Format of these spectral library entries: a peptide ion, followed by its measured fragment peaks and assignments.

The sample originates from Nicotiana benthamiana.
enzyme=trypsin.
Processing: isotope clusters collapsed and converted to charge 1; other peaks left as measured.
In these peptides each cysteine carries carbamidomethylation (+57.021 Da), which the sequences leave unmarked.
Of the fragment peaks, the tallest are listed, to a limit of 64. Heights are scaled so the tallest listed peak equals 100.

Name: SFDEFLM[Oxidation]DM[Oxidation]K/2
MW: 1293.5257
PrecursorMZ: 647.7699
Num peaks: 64
101.07 4
102.06 4 Imm-E
110.07 5
120.08 31 Imm-F
129.07 9
129.10 15 y1-H2O
130.09 14 y1-NH3
136.08 12
147.11 22 y1
157.13 3
162.09 4
171.08 7
173.13 4
175.12 6
181.06 4
185.13 4
189.09 4
199.07 6
201.12 11
207.11 100 a2
212.99 4
215.14 4
216.10 30
217.08 13
219.15 12
229.12 4
235.11 21 b2
245.08 10
247.14 5
260.20 5
263.10 5
287.13 10
294.15 11 y2
317.22 6
350.13 15 b3
361.24 15
371.16 5
392.15 6 y3-NH3
409.17 6 y3
446.26 4
460.31 5
492.21 7 y4-CH4SO
495.30 4
605.30 11 y5-CH4SO
607.38 8
669.30 13 y5
718.34 7
752.36 12 y6-CH4SO
778.45 17
816.36 11 y6
817.41 8
835.44 7
850.47 7
878.50 12
881.41 7 y7-CH4SO
932.44 10
945.41 6 y7
964.48 6
980.50 8
996.43 26 y8-CH4SO
1007.54 11
1060.43 16 y8
1078.58 22
1111.41 8
Est. probability: 99%

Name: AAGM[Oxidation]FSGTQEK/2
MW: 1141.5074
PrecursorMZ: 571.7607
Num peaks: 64
101.07 3 Imm-Q
102.06 2 Imm-E
110.07 3
113.07 3
115.09 32 a2
120.08 4 Imm-F
124.04 20
129.07 2 int(AG)
129.10 10 y1-H2O
130.09 6 y1-NH3
136.08 4
141.07 8
143.08 29 b2
147.11 11 y1
155.08 3
173.09 6
175.12 2
188.04 17
200.10 30 b3
201.09 6
205.06 25 int(GM[Oxidation])
212.10 3
213.88 5
240.13 2
255.15 11
258.11 2 int(QE)
258.14 6 y2-H2O
267.12 4 int(M[Oxidation]F-CO)
272.12 2
276.10 7 int(AGM[Oxidation])
276.16 7 y2
283.14 3 b4-CH4SO
295.11 2 int(M[Oxidation]F)
304.10 4
312.10 7
347.14 13 b4
352.13 3 int(GM[Oxidation]F)
386.20 4 y3-H2O
387.19 4 y3-NH3
395.17 2
404.21 5 y3
430.21 5 b5-CH4SO
466.21 3 a5
494.21 2 b5
505.26 5 y4
517.24 3 b6-CH4SO
525.27 2
544.27 3 y5-H2O
562.28 33 y5
631.30 4 y6-H2O
649.32 66 y6
650.28 2
778.38 8 y7-H2O
796.38 100 y7
879.42 8 y8-CH4SO
883.40 2
923.45 3
936.44 29 y9-CH4SO
943.42 10 y8
1000.44 24 y9
1007.48 5 y10-CH4SO
1043.48 2
1078.52 9
1081.46 2
Est. probability: 99%

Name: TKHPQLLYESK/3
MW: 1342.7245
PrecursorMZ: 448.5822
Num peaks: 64
101.07 6 Imm-Q
102.06 9 Imm-E
110.07 44 Imm-H
115.09 12
129.10 83 y1-H2O
130.09 17 y1-NH3
136.08 56 Imm-Y
147.11 29 y1
173.13 7
175.09 4
198.12 12 int(PQ-CO)
199.18 5 int(LL-CO)
207.11 3
212.14 12 b2-H2O
213.12 3 b2-NH3
213.28 8
213.29 10
216.13 20 y2-H2O
226.12 35 int(PQ)
227.18 5 int(LL)
230.15 21 b2
231.12 63
234.14 100 y2
235.12 8 int(HP)
241.15 10
249.16 8 int(LY-CO)
277.15 10 int(LY)
330.69 4
345.18 23 y3-H2O
349.20 41 b3-H2O
363.19 14 y3
367.21 25 b3
380.14 6 int(YES)
406.20 3 int(LYE)
435.27 6
452.29 7 int(PQLL)
480.29 4
508.24 4 y4-H2O
526.25 76 y4
539.25 4
564.32 5 a5
575.29 7 b5-NH3
585.22 14
589.33 4
592.32 28 b5
639.33 44 y5
645.35 8
663.31 3
677.40 18
688.38 6 b6-NH3
705.40 24 b6
752.42 49 y6
773.47 4
790.49 6 a7
800.48 5 b7-H2O
818.49 12 b7
863.45 11 y7-NH3
880.48 10 y7
960.50 8 y8-NH3
977.53 41 y8
981.55 3 b8
1096.58 5 y9-H2O
1114.59 6 y9
1343.73 8 prec
Est. probability: 99%